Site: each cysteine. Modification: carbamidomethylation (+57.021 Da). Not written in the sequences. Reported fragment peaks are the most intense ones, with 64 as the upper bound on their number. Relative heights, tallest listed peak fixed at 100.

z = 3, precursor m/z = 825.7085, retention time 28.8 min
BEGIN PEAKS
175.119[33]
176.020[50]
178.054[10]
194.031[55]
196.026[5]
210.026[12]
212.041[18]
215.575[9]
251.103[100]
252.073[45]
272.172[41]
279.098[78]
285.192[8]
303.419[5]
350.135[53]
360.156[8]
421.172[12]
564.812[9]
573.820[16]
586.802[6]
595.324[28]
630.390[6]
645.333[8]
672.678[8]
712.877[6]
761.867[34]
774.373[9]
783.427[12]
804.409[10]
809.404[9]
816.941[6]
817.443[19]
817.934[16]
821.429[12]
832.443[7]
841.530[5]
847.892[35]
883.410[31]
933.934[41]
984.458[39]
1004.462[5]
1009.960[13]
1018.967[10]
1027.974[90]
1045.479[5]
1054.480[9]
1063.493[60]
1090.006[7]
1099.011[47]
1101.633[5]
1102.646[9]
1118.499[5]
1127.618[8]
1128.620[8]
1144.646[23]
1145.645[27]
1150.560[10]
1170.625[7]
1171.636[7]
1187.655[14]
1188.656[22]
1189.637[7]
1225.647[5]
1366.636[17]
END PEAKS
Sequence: DYAASTTAGDFTRNTEEQNVER [secure]
Calculated mass: 2474.0946 Da
Matched intensity: 53%
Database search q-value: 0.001
Protein's organism: Candidatus Nitrospira
Annotation: y(1)+ 175.12; a(2)+ 251.10; b(2)+ 279.10; b(3)+ 350.14; b(4)+ 421.17; y(5)+ 645.33; y(12)++ 761.87; y(6)+ 774.37; y(14)++ 847.89; y(15)++ 883.41; y(16)++ 933.93; y(17)++ 984.46; y(8)+ 1004.46; y(18)-H2O++ 1018.97; y(18)++ 1027.97; y(19)-H2O++ 1054.48; y(19)++ 1063.49; y(20)-H2O++ 1090.01; y(20)++ 1099.01; y(9)+ 1118.50

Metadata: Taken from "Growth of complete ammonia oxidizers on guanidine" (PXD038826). Organism of origin: Candidatus Nitrospira inopinata. The digest was prepared with trypsin. Spectra from Q Exactive HF, fragmentation method HCD.